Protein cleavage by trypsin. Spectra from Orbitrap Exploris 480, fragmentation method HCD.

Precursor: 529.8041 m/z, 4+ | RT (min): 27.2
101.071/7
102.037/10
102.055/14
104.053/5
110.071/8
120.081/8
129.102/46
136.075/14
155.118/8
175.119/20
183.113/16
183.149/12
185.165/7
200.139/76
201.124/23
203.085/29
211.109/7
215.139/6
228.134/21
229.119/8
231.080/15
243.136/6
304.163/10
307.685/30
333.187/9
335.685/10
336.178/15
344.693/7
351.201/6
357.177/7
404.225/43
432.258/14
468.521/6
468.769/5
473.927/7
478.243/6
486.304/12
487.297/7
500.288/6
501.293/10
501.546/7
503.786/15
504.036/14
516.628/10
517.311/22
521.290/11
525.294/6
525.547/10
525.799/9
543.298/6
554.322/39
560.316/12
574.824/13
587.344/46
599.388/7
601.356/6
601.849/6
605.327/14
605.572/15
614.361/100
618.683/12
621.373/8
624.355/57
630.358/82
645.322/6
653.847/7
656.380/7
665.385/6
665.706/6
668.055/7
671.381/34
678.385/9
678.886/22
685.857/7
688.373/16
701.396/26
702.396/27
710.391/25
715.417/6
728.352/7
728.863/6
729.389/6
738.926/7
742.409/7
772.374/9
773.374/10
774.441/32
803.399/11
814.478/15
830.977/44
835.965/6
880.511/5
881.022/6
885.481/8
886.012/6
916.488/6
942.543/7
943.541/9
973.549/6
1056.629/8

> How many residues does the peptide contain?
The peptide is 17 residues long.

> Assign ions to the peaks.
{"y1": 175.119, "y2": 304.163, "y3": 432.258, "y4": 560.316, "y5": 688.373, "y5++": 344.693, "y6": 803.399, "y7": 916.488, "y10++": 653.847, "y11++": 710.391, "y11+++": 473.927, "y12++": 774.441, "y12+++": 516.628, "y13++": 830.977, "y13+++": 554.322, "y14++": 880.511, "y14+++": 587.344, "y15+++": 630.358, "y16+++": 668.055, "y16++++": 501.293, "b2": 228.134, "b3": 357.177, "y5-H2O++": 335.685, "y5-NH3++": 336.178, "b2-NH3": 211.109, "a2": 200.139, "precursor-H2O++++": 525.294, "precursor-NH3++++": 525.547, "Imm-Q": 101.071, "Imm-E": 102.055, "Imm-Y": 136.075, "y16++++ isotope": 501.546, "precursor-NH3++++ isotope": 525.799}

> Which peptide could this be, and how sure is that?
NLEVLKLRYALDQQKER
Probability correct: 99%